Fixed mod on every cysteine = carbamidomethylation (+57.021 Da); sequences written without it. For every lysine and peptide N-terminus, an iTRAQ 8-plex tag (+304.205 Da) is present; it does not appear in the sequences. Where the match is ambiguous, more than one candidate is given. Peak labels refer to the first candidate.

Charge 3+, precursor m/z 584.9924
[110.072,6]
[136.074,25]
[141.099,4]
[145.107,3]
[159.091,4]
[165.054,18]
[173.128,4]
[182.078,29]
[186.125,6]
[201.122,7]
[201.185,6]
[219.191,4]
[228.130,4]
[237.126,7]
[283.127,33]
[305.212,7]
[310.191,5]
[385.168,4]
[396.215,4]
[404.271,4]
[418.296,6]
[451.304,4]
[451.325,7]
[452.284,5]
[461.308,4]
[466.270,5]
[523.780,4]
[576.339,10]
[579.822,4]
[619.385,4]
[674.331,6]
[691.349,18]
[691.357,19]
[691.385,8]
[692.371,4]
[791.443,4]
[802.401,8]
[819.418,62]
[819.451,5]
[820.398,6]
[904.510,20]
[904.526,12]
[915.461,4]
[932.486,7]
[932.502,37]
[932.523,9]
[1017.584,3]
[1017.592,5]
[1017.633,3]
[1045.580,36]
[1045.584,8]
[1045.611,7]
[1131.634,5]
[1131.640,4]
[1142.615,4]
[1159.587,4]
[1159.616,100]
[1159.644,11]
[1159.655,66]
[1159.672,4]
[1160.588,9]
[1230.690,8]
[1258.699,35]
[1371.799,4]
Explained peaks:
182.078	y1
283.127	y2
461.308	b1
576.339	b2
691.357	b3
819.418	b4
932.502	b5
1045.584	b6
1159.644	b7
1258.699	b8
1371.799	b9
1160.588	y10-NH3
674.331	b3-NH3
802.401	b4-NH3
915.461	b5-NH3
1142.615	b7-NH3
904.510	a5
1017.592	a6
1131.634	a7
136.074	imm Y
305.212	tag ion
Putative peptide: RDDQILNVLVTY
Estimated confidence: 99%
Other contenders: none found
Formula: C71[13C]7H129N20[15N]O24
Calculated mass: 1751.9725 Da
Precursor mass error: -9.7 ppm
Share of listed intensity explained: 44%
Measured neutral mass: 1751.955 Da
Cleavage: one end was not made by the enzyme

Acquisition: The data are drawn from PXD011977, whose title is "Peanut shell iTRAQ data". This one is from Arachis hypogaea. The sample: run type: fraction series; material: shell; extract: high-pH reversed-phase peptide fraction; itraq channels: mixed treatment conditions. Digestion was done with trypsin. Note that the instrument was TripleTOF 5600.